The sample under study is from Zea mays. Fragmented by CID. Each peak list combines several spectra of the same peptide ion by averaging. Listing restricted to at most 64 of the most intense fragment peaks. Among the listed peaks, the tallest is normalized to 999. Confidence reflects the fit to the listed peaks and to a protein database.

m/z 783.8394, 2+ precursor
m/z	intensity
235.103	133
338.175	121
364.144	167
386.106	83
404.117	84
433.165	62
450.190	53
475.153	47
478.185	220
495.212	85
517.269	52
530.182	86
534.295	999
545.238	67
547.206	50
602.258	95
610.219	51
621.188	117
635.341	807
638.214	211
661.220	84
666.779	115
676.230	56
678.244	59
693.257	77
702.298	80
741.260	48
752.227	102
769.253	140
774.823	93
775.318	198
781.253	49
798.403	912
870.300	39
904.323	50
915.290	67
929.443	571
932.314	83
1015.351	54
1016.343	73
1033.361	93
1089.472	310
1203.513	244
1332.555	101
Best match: YAENC(+57.02)MYTPVYR
ID confidence: 0.99
Lower-ranked matches: none found
Monoisotopic mass: 1565.6643 Da
Share of listed intensity explained: 91%
Bond coverage: 9 of 11
Organism: Zea mays
Order taken from the database: P9-V10, Y11-R12
Peak labels:
534.295 y4
798.403 y6
635.341 y5
929.443 y7
1089.472 y8
1203.513 y9
478.185 b4
638.214 b5
775.318 precursor-NH3^2
364.144 b3
769.253 b6
235.103 b2
338.175 y2
621.188 b5-NH3
666.779 y10^2
752.227 b6-NH3
1332.555 y10
602.258 y9^2
774.823 precursor-H2O^2
1033.361 b8
404.117 internal ENC(+57.02)
932.314 b7
386.106 internal ENC(+57.02)-H2O
702.298 y11^2
1016.343 b8-NH3
915.290 b7-NH3
545.238 y8^2
1015.351 b8-H2O
450.190 a4
517.269 y4-NH3
610.219 a5
904.323 a7
741.260 a6
475.153 internal AENC(+57.02)